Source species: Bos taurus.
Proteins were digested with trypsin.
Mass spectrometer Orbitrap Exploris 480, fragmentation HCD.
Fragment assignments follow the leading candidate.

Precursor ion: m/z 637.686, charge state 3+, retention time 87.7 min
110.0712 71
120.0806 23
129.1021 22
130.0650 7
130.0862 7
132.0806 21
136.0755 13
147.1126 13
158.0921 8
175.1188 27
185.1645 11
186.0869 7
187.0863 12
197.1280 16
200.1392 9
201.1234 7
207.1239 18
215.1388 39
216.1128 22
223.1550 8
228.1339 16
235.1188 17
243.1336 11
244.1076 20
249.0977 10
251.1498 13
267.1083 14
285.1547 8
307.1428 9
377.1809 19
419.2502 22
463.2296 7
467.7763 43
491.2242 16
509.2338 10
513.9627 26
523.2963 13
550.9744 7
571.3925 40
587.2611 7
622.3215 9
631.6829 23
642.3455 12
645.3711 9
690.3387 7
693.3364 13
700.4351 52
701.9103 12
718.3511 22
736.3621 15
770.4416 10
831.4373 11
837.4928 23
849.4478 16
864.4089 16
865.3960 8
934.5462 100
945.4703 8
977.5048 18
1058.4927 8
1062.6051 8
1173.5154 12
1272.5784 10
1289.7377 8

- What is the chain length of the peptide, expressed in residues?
  16 residues in total.

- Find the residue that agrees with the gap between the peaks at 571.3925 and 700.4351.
  Delta = 129.0426; match: glutamate (E) (residue mass 129.0426).

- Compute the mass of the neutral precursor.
  1910.036 Da, where the mass equals 3 times (m/z − 1.00728).

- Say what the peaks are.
  * 110.0712 = imm H
* 158.0921 = y1-NH3
* 175.1188 = y1
* 200.1392 = internal LN-CO
* 207.1239 = internal PH-CO
* 215.1388 = a2
* 223.1550 = internal HL-CO
* 228.1339 = internal LN
* 235.1188 = internal PH
* 243.1336 = b2
* 249.0977 = internal EH-H2O
* 251.1498 = internal HL
* 267.1083 = internal EH
* 419.2502 = y7++
* 467.7763 = y8++
* 491.2242 = b4-H2O
* 509.2338 = b4
* 513.9627 = y13+++
* 523.2963 = y9-NH3++
* 571.3925 = y5
* 622.3215 = b5
* 631.6829 = precursor-H2O+++
* 645.3711 = y11++
* 690.3387 = b12-H2O++
* 700.4351 = y6
* 701.9103 = y12++
* 718.3511 = b6-H2O
* 736.3621 = b6
* 770.4416 = y13++
* 831.4373 = b7-H2O
* 837.4928 = y7
* 849.4478 = b7
* 934.5462 = y8
* 977.5048 = b8
* 1062.6051 = y9
* 1289.7377 = y11

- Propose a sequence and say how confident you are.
  1. ELEHLNLQPHEGLLLR (prob. 0.99)